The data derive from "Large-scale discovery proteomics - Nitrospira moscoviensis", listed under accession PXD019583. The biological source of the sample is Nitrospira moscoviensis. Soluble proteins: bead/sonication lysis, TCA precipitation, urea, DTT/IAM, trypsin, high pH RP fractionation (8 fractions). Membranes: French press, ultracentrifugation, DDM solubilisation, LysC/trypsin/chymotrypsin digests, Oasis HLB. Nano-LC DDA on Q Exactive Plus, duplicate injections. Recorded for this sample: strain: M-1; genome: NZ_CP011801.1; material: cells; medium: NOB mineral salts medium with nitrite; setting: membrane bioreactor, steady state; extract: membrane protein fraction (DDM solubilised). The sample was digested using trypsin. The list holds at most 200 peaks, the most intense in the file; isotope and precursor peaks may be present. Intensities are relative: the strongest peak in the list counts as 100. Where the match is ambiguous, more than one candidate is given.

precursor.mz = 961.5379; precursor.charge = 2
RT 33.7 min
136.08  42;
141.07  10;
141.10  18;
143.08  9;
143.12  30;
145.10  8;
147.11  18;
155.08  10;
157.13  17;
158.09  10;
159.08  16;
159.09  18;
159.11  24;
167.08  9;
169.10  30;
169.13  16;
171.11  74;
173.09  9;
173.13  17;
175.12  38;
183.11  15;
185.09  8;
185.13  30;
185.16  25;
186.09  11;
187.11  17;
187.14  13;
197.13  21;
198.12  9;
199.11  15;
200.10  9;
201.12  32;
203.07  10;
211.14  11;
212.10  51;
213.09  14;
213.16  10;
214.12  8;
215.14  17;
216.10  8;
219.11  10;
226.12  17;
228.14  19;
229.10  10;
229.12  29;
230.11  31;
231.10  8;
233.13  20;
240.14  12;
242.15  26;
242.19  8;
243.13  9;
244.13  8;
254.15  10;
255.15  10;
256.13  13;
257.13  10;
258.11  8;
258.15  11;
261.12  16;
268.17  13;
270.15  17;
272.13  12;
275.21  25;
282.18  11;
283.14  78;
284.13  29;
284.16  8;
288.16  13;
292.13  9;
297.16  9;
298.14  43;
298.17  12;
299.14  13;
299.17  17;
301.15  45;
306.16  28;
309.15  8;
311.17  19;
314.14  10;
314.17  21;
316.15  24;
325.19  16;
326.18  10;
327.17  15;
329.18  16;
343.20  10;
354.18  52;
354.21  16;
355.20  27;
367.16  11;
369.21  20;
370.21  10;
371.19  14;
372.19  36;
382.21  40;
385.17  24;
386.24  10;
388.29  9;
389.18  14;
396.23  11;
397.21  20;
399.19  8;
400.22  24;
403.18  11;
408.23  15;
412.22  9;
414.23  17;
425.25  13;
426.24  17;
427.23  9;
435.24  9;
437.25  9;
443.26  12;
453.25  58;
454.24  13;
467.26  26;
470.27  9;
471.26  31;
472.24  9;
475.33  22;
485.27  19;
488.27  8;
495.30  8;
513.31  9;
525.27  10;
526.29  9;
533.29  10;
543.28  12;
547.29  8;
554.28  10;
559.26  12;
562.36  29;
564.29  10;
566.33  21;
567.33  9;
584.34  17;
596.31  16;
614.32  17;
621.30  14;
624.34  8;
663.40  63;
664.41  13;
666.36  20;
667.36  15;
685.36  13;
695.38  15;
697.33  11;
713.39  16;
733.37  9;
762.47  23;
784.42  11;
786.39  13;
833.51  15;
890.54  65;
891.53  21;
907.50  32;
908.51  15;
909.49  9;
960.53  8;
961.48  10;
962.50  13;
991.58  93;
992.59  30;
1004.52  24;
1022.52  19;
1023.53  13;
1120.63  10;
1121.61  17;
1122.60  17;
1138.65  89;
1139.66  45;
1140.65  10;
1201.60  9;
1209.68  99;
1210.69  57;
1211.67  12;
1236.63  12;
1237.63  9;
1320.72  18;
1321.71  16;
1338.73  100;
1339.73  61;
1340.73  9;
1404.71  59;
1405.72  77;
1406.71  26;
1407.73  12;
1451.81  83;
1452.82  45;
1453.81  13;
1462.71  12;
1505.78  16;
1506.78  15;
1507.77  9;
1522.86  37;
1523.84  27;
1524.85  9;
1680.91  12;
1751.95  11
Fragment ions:
internal-GT-H2O: 141.07
internal-AA: 143.08
a2: 143.12
internal-TA-CO: 145.10
y1: 147.11
internal-TA-H2O: 155.08
internal-AL-CO: 157.13
internal-GT: 159.08
b2: 171.11
internal-TA: 173.09
internal-VT-CO: 173.13
internal-VT-H2O: 183.11
internal-AL: 185.13
internal-AAG: 200.10
internal-VT: 201.12
internal-AGT-H2O: 212.10
internal-LE-CO: 215.14
internal-AF: 219.11
internal-GAV: 228.14
internal-AGT: 230.11
b3: 242.15
internal-LK: 242.19
internal-LE: 243.13
internal-VTS-H2O: 270.15
y2: 275.21
internal-VTS: 288.16
b4: 299.17
internal-AAGT: 301.15
internal-ALE: 314.17
internal-TGAV: 329.18
internal-GTAL: 343.20
b5-H2O: 382.21
y3: 388.29
b5: 400.22
a6: 443.26
b6-H2O: 453.25
b6: 471.26
y4: 475.33
y5: 562.36
b7-H2O: 566.33
b7: 584.34
y6: 663.40
y6 iso1: 664.41
b8-H2O: 695.38
b8: 713.39
y7: 762.47
b9: 784.42
y8: 833.51
y9: 890.54
y9 iso1: 891.53
y10: 991.58
y10 iso1: 992.59
y11-H2O: 1120.63
y11-NH3: 1121.61
y11: 1138.65
y11 iso1: 1139.66
y11 iso2: 1140.65
y12: 1209.68
y12 iso1: 1210.69
y13-H2O: 1320.72
y13-H2O iso1: 1321.71
y13: 1338.73
y13 iso1: 1339.73
y13 iso2: 1340.73
y14: 1451.81
y14 iso1: 1452.82
y15: 1522.86
y17: 1680.91
y18: 1751.95
Best hit: VAAGTALEAFTGAVTSSLKK (confidence 0.99)
Mods: none
Elemental formula: C85H144N22O28
Share of listed intensity explained: 48%
Backbone bonds with an ion: 18 of 19
Protein: HU, DNA-binding transcriptional regulator, beta subunit (hupB, A0A0K2G735)
Organism: Nitrospira moscoviensis
Observed mass: 1921.061 Da
Probable co-eluting peptide: IDSVTPADVDQITQYVR (2+), giving y1 175.12, b2 229.12, b3 316.15, y3 437.25, y5 666.36, y7 907.50, y8 1022.52, y10 1236.63, y12 1404.71